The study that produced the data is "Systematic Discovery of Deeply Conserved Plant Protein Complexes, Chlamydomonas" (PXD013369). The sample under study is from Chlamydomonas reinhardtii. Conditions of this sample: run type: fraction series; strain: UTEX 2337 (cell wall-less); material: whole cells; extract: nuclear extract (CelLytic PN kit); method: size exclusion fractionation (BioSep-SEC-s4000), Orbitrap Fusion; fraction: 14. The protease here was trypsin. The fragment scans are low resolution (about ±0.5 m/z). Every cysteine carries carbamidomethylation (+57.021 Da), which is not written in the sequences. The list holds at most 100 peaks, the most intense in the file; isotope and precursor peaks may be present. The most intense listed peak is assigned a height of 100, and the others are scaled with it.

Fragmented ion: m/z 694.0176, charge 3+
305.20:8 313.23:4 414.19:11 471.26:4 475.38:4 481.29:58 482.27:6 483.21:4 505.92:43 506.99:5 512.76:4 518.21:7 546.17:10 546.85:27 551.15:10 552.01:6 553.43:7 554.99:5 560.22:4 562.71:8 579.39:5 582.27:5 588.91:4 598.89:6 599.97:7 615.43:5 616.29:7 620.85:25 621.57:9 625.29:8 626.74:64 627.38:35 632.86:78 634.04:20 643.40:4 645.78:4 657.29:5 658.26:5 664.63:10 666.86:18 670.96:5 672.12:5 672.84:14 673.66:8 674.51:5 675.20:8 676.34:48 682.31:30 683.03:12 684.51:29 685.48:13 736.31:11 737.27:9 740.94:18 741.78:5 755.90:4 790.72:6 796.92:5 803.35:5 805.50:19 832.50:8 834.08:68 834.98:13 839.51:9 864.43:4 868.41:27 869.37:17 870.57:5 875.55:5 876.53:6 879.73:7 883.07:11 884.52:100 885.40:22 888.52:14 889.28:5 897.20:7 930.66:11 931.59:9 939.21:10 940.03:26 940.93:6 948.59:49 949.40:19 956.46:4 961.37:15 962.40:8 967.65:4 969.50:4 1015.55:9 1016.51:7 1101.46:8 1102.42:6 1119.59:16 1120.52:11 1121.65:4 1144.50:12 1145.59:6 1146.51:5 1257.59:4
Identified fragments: 305.20 y3, 313.23 b3, 414.19 b4, 471.26 b5, 475.38 y5, 481.29 y9^2+, 562.71 y10^2+, 582.27 b6-18, 632.86 y17^3+, 672.84 b12^2+, 684.51 y12^2+, 736.31 y7, 740.94 y13^2+, 803.35 b14^2+, 805.50 y14^2+, 834.08 y15^2+, 864.43 y8, 884.52 y16^2+, 888.52 b16^2+, 939.21 b17^2+, 948.59 y17^2+, 956.46 b9, 961.37 y9, 962.40 y9 13C, 967.65 b18^2+, 1119.59 b10, 1120.52 b10 13C
Suggested sequence: ALQTGELKDYPQNM[Oxidation]AVTGK (confident)
Modified residues: oxidation on M14
Calculated mass: 2079.0307 Da
Error: +0.2 ppm
Bond coverage: 14 of 18
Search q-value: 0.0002
From protein: Uncharacterized protein (CHLRE_03g193550v5, A8IWI1)
Residues whose order the peaks leave open: A1-L2, K8-D9, N13-M14, A15-V16